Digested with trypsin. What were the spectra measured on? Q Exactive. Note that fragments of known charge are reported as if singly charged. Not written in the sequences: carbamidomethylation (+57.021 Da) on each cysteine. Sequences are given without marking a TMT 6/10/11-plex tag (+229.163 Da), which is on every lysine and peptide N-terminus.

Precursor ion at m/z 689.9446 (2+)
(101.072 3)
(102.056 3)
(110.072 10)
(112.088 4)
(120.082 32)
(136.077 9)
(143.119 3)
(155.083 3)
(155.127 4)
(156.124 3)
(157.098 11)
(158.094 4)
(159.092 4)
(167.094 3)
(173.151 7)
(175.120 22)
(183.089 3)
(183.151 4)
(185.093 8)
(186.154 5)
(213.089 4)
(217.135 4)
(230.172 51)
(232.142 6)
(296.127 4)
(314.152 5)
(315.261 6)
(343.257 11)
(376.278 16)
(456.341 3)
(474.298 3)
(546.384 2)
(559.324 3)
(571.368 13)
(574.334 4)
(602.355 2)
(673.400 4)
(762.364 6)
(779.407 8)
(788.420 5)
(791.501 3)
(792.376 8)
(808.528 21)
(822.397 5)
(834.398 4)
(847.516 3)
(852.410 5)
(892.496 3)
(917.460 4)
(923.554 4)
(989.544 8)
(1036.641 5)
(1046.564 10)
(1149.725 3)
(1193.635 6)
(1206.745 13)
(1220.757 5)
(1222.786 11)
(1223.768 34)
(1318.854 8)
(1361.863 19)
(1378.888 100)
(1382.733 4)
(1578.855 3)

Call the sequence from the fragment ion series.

The precursor has m/z 689.9446 and charge 2+, which gives a neutral mass of 1377.875 Da.

y series from the C-terminal end, starting value H2O + H+ (19.018):
y1 175.120: +156.102 = R
y? 808.528: +633.408 = an unassigned stretch
y? 923.554: +115.026 = D
y? 1036.641: +113.087 = L/I
From the end of the y ladder to the whole peptide (MH+): 342.24 = L/I with the terminal +229.16

b series | from N-terminus | start H+ (1.007):
b1 343.257: +342.250 = L/I with the terminal +229.16
b2 456.341: +113.084 = L/I
b3 571.368: +115.027 = D
b5 847.516: +276.148 = perhaps L/I + Y (order unknown)
Whole peptide (MH+, less water) minus the last b ion: 513.36 = perhaps K(+229.16) + R (order unknown)

Joining the ladders at b 847.516 and y 175.120: 357.25 = K(+229.16)

Sequence with mass gaps: LLD[gap 276.148]KR. I and L are not distinguished.

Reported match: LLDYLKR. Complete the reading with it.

276.148: YL, 276.147 by calculation
Calculated mass 1377.875 Da; observed 1377.875 Da.

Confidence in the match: 95%
Peak identities: 175.120 (y(1)); 808.528 (y(4)); 923.554 (y(5)); 1036.641 (y(6)); 343.257 (b(1)); 456.341 (b(2)); 571.368 (b(3)); 847.516 (b(5)); 158.094 (y(1)-17); 791.501 (y(4)-17); 315.261 (a(1)); 1378.888 (precursor); 112.088 (imm R-17); 136.077 (imm Y); 230.172 (tag ion)